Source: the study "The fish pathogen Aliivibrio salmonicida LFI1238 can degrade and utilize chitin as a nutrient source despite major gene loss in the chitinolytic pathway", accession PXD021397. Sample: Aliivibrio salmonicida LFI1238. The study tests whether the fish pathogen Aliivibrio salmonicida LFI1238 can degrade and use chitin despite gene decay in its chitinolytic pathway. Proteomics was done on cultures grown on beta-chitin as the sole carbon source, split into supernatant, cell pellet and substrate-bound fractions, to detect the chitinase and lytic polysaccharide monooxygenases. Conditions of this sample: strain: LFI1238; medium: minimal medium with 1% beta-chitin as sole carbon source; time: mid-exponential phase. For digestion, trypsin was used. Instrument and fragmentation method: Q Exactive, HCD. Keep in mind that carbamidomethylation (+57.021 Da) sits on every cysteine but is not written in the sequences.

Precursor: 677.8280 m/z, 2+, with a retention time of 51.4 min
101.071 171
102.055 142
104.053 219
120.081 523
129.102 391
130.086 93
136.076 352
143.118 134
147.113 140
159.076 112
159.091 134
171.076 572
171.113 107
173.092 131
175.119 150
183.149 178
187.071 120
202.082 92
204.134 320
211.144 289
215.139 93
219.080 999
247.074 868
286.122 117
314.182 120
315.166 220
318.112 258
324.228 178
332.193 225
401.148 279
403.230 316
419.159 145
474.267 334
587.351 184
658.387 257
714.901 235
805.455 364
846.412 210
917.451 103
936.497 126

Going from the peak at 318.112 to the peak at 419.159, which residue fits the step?
For a gap of 101.047, the match is threonine (T), with residue mass 101.048.

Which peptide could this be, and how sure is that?
- DMATMFALAAQGK	0.99

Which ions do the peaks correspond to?
147.113,y1
204.134,y2
332.193,y3
403.230,y4
474.267,y5
587.351,y6
658.387,y7
805.455,y8
936.497,y9
247.074,b2
318.112,b3
419.159,b4
129.102,y1-18
130.086,y1-17
314.182,y3-18
315.166,y3-17
401.148,b4-18
219.080,a2
173.092,internal AT
101.071,imm. Q
104.053,imm. M
120.081,imm. F

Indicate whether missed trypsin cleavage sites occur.
None were missed.

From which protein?
4-hydroxy-tetrahydrodipicolinate synthase (dapA, B6EJT2), residues 213 to 225.

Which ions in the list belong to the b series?
b2, b3 and b4.

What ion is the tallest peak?
mz=219.080; ion=a2; description=the first 2 residues (DM), charge 1+, minus CO